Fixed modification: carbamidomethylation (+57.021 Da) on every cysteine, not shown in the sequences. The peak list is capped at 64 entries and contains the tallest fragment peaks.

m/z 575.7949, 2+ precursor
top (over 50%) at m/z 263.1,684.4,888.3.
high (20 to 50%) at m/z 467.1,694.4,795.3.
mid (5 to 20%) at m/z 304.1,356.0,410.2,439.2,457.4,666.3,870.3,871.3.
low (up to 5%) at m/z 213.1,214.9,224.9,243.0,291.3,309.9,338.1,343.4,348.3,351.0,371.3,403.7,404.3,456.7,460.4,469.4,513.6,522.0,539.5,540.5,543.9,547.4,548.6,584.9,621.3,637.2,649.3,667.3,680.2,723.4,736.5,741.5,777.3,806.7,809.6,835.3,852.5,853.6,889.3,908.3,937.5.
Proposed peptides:
1) ELLTQVGM(ox)PF, 99%
Modifications: oxidation on M8; Chemical formula: C52H83N11O16S; Error: +1.1 ppm; Share of listed intensity explained: 80%; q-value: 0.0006; Protein match: Large ribosomal subunit protein uL5 (rplE, P12877)
Peaks accounted for: 243.0 -> b2; 263.1 -> y2; 356.0 -> b3; 410.2 -> y3; 439.2 -> b4-H2O; 457.4 -> b4; 467.1 -> y4; 666.3 -> b6-H2O; 684.4 -> b6; 694.4 -> y6; 741.5 -> b7; 795.3 -> y7; 870.3 -> b8-H2O; 888.3 -> b8; 889.3 -> b8+i

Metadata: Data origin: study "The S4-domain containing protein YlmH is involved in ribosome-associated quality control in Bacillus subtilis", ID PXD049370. The sample is from Bacillus subtilis subsp. subtilis str. 168. Sample conditions: strain: 168; material: cells; medium: LB; extract: anti-FLAG affinity pull-down, in-gel tryptic digest. Proteolysis was carried out with trypsin. The instrument was Q Exactive Plus. MS2 resolution: low (0.5 m/z tolerance).